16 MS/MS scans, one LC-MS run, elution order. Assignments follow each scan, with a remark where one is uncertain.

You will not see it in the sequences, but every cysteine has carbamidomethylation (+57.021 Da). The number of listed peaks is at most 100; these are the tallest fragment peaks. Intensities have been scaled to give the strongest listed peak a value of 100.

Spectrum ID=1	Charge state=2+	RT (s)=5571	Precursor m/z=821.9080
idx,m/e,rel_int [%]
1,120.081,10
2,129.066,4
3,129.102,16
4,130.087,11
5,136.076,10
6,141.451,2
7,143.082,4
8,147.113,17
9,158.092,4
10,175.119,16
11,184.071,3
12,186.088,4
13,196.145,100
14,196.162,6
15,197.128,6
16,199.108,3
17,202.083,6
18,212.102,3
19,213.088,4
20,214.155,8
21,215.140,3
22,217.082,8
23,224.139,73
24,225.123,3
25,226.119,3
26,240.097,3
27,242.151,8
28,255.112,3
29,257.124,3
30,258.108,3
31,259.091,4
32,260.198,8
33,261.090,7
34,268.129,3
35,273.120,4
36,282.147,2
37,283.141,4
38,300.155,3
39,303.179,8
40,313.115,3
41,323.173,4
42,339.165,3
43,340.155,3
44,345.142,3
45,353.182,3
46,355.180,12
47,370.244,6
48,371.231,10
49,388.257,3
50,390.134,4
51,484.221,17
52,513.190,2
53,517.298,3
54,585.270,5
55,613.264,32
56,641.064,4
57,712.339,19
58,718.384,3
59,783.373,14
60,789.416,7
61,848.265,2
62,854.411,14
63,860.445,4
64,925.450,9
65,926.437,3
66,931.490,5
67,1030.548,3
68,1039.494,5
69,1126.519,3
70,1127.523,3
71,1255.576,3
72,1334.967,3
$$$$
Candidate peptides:
1. QLME(-h2o)EVAAANSEQIK, 45%
2. QLMEE(-h2o)VAAANSEQIK, 40%
Localization is not certain.
Peak annotations for the leading candidate: y1-H2O 129.102; y1-NH3 130.087; int(AA) 143.082; y1 147.113; int(AN-CO) 158.092; int(NS-H2O) 184.071; int(AN) 186.088; int(NS) 202.083; a2 214.155; int(SE) 217.082; b2-H2O 224.139; b2-NH3 225.123; int(EQ-H2O) 240.097; b2 242.151; int(ANS-H2O) 255.112; int(AAN) 257.124; int(EQ) 258.108; y2 260.198; int(ANS) 273.120; int(EVA-H2O) 282.147; int(EVA) 300.155; int(SEQ) 345.142; b3-H2O 355.180; y3-H2O 370.244; y3-NH3 371.231; y3 388.257; b4 484.221; y4 517.298; a5 585.270; b5 613.264; b6 712.339; y6 718.384; b7 783.373; y7 789.416; b8 854.411; y8 860.445; b9 925.450; y9 931.490; y10 1030.548; b10 1039.494; b11 1126.519; b11 isotope 1127.523; b12 1255.576

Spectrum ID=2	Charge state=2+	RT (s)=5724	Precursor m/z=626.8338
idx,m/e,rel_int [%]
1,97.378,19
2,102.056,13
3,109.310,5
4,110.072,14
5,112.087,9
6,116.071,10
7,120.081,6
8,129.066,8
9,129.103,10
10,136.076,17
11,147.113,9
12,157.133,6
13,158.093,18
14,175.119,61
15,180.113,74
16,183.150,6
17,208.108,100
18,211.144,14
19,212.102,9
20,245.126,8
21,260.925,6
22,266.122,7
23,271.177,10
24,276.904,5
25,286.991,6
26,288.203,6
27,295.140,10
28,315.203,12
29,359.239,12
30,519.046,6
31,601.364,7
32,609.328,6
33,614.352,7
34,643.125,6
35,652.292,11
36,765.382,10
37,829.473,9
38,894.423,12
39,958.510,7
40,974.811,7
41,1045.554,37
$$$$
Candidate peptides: unassigned

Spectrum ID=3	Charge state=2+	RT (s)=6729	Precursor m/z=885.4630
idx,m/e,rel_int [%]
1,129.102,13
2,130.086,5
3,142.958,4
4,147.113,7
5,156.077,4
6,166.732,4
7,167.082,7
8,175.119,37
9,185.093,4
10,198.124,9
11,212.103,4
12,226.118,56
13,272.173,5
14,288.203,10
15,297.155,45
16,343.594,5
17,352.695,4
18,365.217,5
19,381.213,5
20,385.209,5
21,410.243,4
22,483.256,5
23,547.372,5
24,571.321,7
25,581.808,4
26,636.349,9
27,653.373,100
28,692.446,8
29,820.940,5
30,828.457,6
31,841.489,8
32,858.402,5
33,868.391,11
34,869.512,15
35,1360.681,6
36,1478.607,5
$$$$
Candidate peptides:
1. PQAITFTATADPGPLNR, 75%
Peak annotations: y1 175.119; a2 198.124; b2 226.118; b3 297.155; int(PGPL) 365.217; b4 410.243; y6-NH3 636.349; y6 653.373; y13 1360.681

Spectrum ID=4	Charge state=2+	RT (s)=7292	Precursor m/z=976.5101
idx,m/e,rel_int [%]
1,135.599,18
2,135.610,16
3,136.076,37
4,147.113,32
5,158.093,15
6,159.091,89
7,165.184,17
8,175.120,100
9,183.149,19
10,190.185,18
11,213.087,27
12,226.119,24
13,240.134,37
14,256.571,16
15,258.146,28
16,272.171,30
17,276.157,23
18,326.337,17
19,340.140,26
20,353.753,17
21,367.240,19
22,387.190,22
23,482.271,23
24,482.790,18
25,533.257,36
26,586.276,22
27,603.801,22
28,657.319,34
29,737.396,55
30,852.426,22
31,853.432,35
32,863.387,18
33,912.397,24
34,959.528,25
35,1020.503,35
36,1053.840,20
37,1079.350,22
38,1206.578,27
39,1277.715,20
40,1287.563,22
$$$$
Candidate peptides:
1. DPLRPASDPAWVLGAEEK as its M+1 isotope, 99%
Calculated mass: 1949.9847 Da; Backbone bonds with an ion: 9 of 17; Order taken from the database: D1-P2, L3-R4, P5-S7, P9-A10, V12-L13, G14-E16
Peak annotations: y1 147.113; imm(W) 159.091; b2 213.087; y2-H2O 258.146; y2 276.157; y3-H2O 387.190; b4 482.271; y5 533.257; b11++ 603.801; b7 737.396; b8 852.426; b8 isotope 853.432; b10 1020.503; b11 1206.578

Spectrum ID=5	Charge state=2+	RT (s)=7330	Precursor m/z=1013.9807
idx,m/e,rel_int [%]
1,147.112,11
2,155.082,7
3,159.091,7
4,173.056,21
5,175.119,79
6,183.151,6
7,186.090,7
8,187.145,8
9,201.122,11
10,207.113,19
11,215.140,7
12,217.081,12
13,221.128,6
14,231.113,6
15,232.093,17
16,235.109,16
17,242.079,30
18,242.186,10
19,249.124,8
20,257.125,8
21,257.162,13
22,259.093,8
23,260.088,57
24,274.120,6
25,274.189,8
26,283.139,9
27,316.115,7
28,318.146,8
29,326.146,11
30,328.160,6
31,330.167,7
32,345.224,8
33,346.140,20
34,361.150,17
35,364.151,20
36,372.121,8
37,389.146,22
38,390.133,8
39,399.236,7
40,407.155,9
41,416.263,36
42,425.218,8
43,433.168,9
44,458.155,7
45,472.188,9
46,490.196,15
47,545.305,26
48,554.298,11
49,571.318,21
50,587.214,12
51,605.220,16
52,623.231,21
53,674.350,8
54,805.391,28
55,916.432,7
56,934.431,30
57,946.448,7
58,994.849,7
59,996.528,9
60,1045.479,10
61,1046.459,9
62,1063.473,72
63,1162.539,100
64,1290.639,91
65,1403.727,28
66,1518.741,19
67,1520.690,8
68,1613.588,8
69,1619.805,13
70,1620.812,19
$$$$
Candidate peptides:
1. DGSFTDIKVEEMEEAAVR as its M+1 isotope, 99%
Calculated mass: 2024.9361 Da; Backbone bonds with an ion: 16 of 17; Order taken from the database: D1-G2
Peak annotations: b2 173.056; y1 175.119; int(SF-CO) 207.113; int(TD) 217.081; int(FT-CO) 221.128; int(FT-H2O) 231.113; a3 232.093; int(SF) 235.109; b3-H2O 242.079; int(IK) 242.186; int(FT) 249.124; y2-NH3 257.162; int(EE) 259.093; b3 260.088; y2 274.189; int(TDI) 330.167; y3 345.224; int(FTD-H2O) 346.140; int(FTD) 364.151; int(EEM-H2O) 372.121; b4-H2O 389.146; int(EEM) 390.133; y4-NH3 399.236; b4 407.155; y4 416.263; b5-H2O 490.196; y5 545.305; b6-H2O 605.220; b6 623.231; y6 674.350; y7 805.391; y8-H2O 916.432; y8 934.431; b9-NH3 946.448; y9-H2O 1045.479; y9-NH3 1046.459; y9 1063.473; y10 1162.539; y11 1290.639; y12 1403.727; y13 1518.741; y14 1619.805; y14 isotope 1620.812

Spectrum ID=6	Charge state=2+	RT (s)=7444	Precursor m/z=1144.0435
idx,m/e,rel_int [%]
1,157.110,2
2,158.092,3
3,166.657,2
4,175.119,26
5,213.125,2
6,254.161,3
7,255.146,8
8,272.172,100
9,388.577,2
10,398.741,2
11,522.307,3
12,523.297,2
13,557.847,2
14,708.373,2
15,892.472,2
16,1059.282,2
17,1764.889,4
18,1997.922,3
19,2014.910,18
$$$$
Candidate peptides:
1. GRGLSMHTHQNN(deam)ANSRHDPR as its M+1 isotope, 20%
2. GRGLSMHTHQNNAN(deam)SRHDPR as its M+1 isotope, 15%
3. GRGLSMHTHQN(deam)NANSRHDPR as its M+1 isotope, 15%
4. GRGLSMHTHQ(deam)NNANSRHDPR as its M+1 isotope, 5%
Peak annotations for the leading candidate: y1-H2O 157.110; y1-NH3 158.092; y1 175.119; y2-H2O 254.161; y2-NH3 255.146; y2 272.172; y17-H2O 1997.922; b18 2014.910

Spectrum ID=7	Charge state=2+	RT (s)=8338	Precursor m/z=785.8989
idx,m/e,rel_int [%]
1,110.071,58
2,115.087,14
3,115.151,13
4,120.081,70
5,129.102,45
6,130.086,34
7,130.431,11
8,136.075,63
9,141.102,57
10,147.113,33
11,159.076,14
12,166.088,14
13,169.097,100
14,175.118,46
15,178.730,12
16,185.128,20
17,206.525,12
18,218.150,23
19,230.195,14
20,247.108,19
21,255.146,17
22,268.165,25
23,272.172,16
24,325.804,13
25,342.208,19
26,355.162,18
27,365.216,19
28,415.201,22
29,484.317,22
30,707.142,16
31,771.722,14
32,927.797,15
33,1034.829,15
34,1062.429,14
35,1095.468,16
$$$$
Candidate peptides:
1. PAVM(ox)IDTADYLFAK, 85%
Calculated mass: 1569.7749 Da; Precursor error: +5.3 ppm; Backbone bonds with an ion: 6 of 13; Specificity: one end was not made by the enzyme; Order taken from the database: P1-A2, I5-L11
Peak annotations: imm(F) 120.081; y1-H2O 129.102; y1-NH3 130.086; imm(Y) 136.075; a2 141.102; y1 147.113; b2 169.097; y2 218.150; int(VM(ox)) 247.108; b3 268.165; y3 365.216; b4 415.201

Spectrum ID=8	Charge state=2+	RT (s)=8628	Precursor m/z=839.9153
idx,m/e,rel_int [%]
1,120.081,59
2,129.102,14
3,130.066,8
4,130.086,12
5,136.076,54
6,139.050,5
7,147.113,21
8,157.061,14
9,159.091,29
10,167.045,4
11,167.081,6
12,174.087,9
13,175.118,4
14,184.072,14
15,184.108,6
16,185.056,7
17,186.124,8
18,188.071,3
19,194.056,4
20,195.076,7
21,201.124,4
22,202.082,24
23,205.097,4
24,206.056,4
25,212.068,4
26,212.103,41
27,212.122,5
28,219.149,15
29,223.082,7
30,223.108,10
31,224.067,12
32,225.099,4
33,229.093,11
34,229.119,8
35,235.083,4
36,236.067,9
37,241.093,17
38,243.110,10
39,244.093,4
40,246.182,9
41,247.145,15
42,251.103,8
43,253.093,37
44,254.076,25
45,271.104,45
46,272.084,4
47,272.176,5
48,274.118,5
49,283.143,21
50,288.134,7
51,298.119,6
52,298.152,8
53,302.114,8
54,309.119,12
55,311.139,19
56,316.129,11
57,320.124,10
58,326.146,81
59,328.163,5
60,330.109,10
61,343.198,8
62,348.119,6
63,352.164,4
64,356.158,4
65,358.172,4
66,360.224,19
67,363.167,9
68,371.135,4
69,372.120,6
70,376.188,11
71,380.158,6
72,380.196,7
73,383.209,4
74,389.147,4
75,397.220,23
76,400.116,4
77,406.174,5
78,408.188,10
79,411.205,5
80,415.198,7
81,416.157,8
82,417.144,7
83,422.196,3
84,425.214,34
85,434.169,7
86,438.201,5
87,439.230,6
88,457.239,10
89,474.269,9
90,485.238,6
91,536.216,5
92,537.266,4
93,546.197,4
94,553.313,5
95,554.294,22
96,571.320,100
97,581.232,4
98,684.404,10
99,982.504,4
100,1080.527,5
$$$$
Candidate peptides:
1. NSS(-h2o)YFVEWIPNNVK, 85%
Calculated mass: 1677.8151 Da; Precursor error: +0.6 ppm; Backbone bonds with an ion: 10 of 13; Order taken from the database: N1-S2, V6-W8
Peak annotations: imm(F) 120.081; y1-H2O 129.102; y1-NH3 130.086; imm(Y) 136.076; int(SS(-h2o)-H2O) 139.050; y1 147.113; int(SS(-h2o)) 157.061; imm(W) 159.091; a2 174.087; b2-H2O 184.072; int(PN-CO) 184.108; b2-NH3 185.056; int(VE-CO) 201.124; b2 202.082; int(PN) 212.103; int(FV-CO) 219.149; int(NN) 229.093; int(VE) 229.119; a3 243.110; y2 246.182; int(FV) 247.145; b3-H2O 253.093; b3-NH3 254.076; b3 271.104; int(YF-CO) 283.143; int(EW-CO) 288.134; int(EW-H2O) 298.119; int(SS(-h2o)Y-H2O) 302.114; int(YF) 311.139; int(EW) 316.129; int(SS(-h2o)Y) 320.124; int(PNN) 326.146; int(NNV) 328.163; y3-NH3 343.198; y3 360.224; int(FVE) 376.188; int(S(-h2o)YF) 380.158; int(WIP) 397.220; a4 406.174; int(VEW) 415.198; b4-H2O 416.157; b4-NH3 417.144; int(PNNV) 425.214; b4 434.169; int(IPNN) 439.230; y4-NH3 457.239; y4 474.269; y5-NH3 554.294; y5 571.320; b5 581.232; y6 684.404; y8-NH3 982.504

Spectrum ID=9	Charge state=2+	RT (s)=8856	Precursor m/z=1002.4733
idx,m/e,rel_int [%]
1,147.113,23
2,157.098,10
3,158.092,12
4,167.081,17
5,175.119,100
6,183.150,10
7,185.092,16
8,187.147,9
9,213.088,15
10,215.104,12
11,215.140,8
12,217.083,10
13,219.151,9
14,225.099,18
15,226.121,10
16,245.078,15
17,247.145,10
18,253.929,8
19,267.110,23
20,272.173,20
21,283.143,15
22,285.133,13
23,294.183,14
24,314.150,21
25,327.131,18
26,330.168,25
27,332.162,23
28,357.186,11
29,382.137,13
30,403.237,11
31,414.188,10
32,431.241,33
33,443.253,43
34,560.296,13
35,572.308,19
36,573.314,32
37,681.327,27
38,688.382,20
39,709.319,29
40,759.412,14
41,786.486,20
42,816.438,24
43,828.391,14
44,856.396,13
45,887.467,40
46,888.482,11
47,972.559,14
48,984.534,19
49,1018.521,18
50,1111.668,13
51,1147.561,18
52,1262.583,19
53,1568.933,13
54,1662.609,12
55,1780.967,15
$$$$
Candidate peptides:
1. YFPSFVDEMAGAGAGAASVR as its M+1 isotope, 90%
Calculated mass: 2001.9255 Da; Backbone bonds with an ion: 9 of 19; Order taken from the database: Y1-F5, G13-V19
Peak annotations: y1-NH3 158.092; y1 175.119; a2 283.143; int(FPS-H2O) 314.150; int(FPS) 332.162; y15++ 681.327; y8 688.382; y9 759.412; y10 816.438; b7 856.396; y11 887.467; y12 1018.521; y13 1147.561; y14 1262.583

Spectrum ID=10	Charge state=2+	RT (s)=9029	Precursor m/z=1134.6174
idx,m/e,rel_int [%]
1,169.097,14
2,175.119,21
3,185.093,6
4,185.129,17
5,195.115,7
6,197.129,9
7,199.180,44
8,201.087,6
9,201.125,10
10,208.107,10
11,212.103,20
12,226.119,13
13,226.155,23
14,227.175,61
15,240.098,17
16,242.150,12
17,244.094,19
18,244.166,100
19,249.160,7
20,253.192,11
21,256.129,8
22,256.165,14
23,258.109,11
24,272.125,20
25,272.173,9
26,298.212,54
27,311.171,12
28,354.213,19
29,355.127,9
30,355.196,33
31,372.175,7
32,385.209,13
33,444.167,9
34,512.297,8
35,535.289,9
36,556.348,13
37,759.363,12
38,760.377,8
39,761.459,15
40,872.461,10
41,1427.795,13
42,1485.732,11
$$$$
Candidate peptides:
1. LLAAEQDVGAMKEELIALQPK as its M+1 isotope, 85%
2. LLAAEQ(deam)DVGAMKEELIALQPK, 5%
A deamidated peptide is hard to tell from a heavier isotope of the unmodified one.
Calculated mass: 2266.2243 Da; Backbone bonds with an ion: 6 of 20; Order taken from the database: A4-V8, G9-E14, A17-Q19, P20-K21
Peak annotations for the leading candidate: int(LA) 185.129; a2 199.180; int(AE) 201.087; int(QP) 226.119; y2-H2O 226.155; b2 227.175; int(EQ-H2O) 240.098; int(LQ) 242.150; int(QD) 244.094; y2 244.166; int(LAA) 256.165; int(EQ) 258.109; int(AAE) 272.125; b3 298.212; y3-H2O 354.213; y3-NH3 355.196; int(EEL) 372.175; int(LAAE) 385.209; y5 556.348; y13 1427.795; b14 1485.732

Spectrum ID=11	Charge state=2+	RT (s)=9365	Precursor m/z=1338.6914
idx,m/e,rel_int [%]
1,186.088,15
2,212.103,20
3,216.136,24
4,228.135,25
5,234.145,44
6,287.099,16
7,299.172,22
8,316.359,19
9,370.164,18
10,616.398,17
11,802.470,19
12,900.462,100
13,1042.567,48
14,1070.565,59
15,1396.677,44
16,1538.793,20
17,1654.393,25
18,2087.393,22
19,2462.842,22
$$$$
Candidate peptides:
1. IRDWTIDGLPNDSFSIDN(deam)GIIVSK, 45%
2. IRDWTIDGLPNDSFSIDNGIIVSK as its M+1 isotope, 10%
A deamidated peptide is hard to tell from a heavier isotope of the unmodified one.
Peak annotations for the leading candidate: int(PN) 212.103; y2-H2O 216.136; y2 234.145; y6 616.398; b7 900.462; a9 1042.567; b9 1070.565; b12 1396.677

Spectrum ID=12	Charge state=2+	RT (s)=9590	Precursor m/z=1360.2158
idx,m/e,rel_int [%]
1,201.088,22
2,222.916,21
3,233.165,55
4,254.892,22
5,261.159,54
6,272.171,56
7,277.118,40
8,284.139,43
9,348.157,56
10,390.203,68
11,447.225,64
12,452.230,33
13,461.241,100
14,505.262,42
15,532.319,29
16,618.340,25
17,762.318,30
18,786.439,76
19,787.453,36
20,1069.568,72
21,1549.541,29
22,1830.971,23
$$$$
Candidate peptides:
1. IFEAVVTKPVDFTSDPWPAISEAAK as its M+1 isotope, 90%
Calculated mass: 2717.3952 Da; Backbone bonds with an ion: 7 of 24; Order taken from the database: I1-F2, V5-D15, P16-W17, P18-A19, S21-K25
Peak annotations: int(EA) 201.088; a2 233.165; b2 261.159; int(FE) 277.118; int(PW) 284.139; int(FEA) 348.157; b3 390.203; int(FEAV) 447.225; int(PWPA) 452.230; b4 461.241; y5 505.262; y6 618.340; y8 786.439; y10 1069.568

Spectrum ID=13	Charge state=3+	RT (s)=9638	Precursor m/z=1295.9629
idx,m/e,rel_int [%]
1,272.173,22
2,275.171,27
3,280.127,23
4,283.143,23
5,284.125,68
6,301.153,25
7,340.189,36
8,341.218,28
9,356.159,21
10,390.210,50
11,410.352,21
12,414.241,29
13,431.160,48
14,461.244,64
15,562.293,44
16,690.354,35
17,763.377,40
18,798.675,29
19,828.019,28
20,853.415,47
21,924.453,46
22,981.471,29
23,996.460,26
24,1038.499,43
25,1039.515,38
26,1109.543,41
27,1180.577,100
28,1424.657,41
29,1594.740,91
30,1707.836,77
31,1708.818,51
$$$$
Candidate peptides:
1. GKDTLTYMAAPEGM(ox)PLEGQAVLGLEDAANAYQTASQR as its M+2 isotope, 85%
Calculated mass: 3882.8404 Da; Backbone bonds with an ion: 14 of 36; Order taken from the database: G1-D3, T4-A9, A10-V21, G23-L24, E25-D26, S35-R37
Peak annotations: b3-H2O 283.143; b3-NH3 284.125; b3 301.153; int(PLE) 340.189; int(AVLG) 341.218; y3 390.210; int(PEGM(ox)) 431.160; y4 461.244; y5 562.293; y6 690.354; y7 853.415; y8 924.453; b9 981.471; y9 1038.499; y10 1109.543; y11 1180.577; y13 1424.657; y15 1594.740; y16 1707.836

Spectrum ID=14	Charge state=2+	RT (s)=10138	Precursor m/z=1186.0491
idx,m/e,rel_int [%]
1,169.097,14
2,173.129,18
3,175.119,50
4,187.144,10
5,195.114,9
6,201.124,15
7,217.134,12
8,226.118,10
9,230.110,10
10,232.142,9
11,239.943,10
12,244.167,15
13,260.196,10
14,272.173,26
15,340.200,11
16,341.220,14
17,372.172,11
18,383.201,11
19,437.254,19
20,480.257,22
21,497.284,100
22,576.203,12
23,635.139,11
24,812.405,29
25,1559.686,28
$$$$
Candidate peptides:
1. SLNDETGELERAEDWEPPAGR, 90%
Calculated mass: 2370.0724 Da; Precursor error: +4.7 ppm; Backbone bonds with an ion: 5 of 20; Specificity: one end was not made by the enzyme; Order taken from the database: S1-L2, N3-D14, W15-E16, P17-A19
Peak annotations: int(PA) 169.097; a2 173.129; y1 175.119; int(PP) 195.114; b2 201.124; int(PAG) 226.118; y2 232.142; y4-NH3 383.201; y5-NH3 480.257; y5 497.284; y7 812.405; b14 1559.686

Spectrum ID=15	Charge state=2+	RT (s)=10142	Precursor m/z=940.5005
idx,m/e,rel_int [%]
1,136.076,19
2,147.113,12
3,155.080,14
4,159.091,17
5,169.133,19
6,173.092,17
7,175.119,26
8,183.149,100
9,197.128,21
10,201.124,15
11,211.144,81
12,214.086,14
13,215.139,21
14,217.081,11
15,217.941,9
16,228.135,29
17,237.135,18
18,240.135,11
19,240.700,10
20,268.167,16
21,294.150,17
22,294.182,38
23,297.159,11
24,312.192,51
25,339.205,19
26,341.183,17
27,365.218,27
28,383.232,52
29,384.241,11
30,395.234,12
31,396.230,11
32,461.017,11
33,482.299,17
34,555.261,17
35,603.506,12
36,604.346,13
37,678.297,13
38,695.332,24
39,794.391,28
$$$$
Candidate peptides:
1. PLTAVSVQDTTVLNFM(ox)K, 90%
Calculated mass: 1878.9761 Da; Precursor error: +5.5 ppm; Backbone bonds with an ion: 7 of 16; Specificity: one end was not made by the enzyme; Order taken from the database: P1-L2, S6-L13, N14-F15
Peak annotations: y1 147.113; int(TA-H2O) 155.080; int(TA) 173.092; a2 183.149; int(LT-H2O) 197.128; int(TV) 201.124; b2 211.144; int(LT) 215.139; int(DT) 217.081; int(VQ) 228.135; y2 294.150; b3-H2O 294.182; b3 312.192; b4-H2O 365.218; b4 383.232; b5 482.299; y4 555.261; y5-CH4SO 604.346

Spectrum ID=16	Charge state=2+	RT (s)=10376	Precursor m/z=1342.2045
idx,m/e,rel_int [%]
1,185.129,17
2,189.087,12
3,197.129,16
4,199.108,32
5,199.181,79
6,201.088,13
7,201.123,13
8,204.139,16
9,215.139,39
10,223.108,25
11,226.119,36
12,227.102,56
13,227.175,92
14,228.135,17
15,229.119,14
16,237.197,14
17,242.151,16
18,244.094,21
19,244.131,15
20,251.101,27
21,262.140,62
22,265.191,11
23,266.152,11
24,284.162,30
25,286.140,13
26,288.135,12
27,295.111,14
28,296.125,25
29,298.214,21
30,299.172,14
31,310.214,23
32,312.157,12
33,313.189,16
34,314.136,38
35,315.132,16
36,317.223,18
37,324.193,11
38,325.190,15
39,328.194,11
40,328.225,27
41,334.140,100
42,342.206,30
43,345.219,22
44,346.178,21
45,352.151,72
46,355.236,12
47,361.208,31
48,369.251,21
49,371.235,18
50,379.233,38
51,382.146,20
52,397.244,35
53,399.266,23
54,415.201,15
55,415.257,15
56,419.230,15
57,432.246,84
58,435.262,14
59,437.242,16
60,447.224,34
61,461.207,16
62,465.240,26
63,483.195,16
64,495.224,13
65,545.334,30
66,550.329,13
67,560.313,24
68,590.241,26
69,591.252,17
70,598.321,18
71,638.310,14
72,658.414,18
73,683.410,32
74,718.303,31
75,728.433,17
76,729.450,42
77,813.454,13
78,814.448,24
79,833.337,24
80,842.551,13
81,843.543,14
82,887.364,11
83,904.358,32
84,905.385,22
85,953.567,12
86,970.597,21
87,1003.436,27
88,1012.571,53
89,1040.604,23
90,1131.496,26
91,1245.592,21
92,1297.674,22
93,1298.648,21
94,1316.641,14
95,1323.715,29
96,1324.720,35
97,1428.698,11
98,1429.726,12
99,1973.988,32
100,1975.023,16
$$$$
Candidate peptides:
1. IITSYMPESFEQDAVQIALIAVDK as its M+2 isotope, 85%
2. IITSYMPESFEQ(deam)DAVQIALIAVDK as its M+1 isotope, 5%
A deamidated peptide is hard to tell from a heavier isotope of the unmodified one.
Calculated mass: 2680.3670 Da; Backbone bonds with an ion: 10 of 23; Order taken from the database: Y5-V15, Q16-I17, D23-K24
Peak annotations for the leading candidate: a2 199.181; b2 227.175; y2-H2O 244.131; y2 262.140; int(DAV) 286.140; int(PES-H2O) 296.125; int(IAL) 298.214; int(AVQ) 299.172; b3-H2O 310.214; int(QIA) 313.189; int(PES) 314.136; int(QDA) 315.132; b3 328.225; int(TSY-H2O) 334.140; int(TSY) 352.151; y3 361.208; int(ALIA) 369.251; int(SYM) 382.146; b4-H2O 397.244; b4 415.257; y4 432.246; int(PESF) 461.207; int(TSYM) 483.195; y5 545.334; b5-H2O 560.313; y6 658.414; int(PESFEQ) 718.303; y7 729.450; y9-NH3 953.567; y9 970.597

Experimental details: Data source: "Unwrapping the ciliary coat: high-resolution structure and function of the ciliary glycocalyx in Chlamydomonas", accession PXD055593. Sample from Chlamydomonas reinhardtii. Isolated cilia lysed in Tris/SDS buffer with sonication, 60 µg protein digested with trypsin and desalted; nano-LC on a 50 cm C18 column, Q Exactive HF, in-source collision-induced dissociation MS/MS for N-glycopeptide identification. Experimental condition: strain: M32; genotype: wild type; material: isolated cilia. Digestion of the proteins employed trypsin. The instrument in this experiment was Q Exactive HF; ions were fragmented by HCD.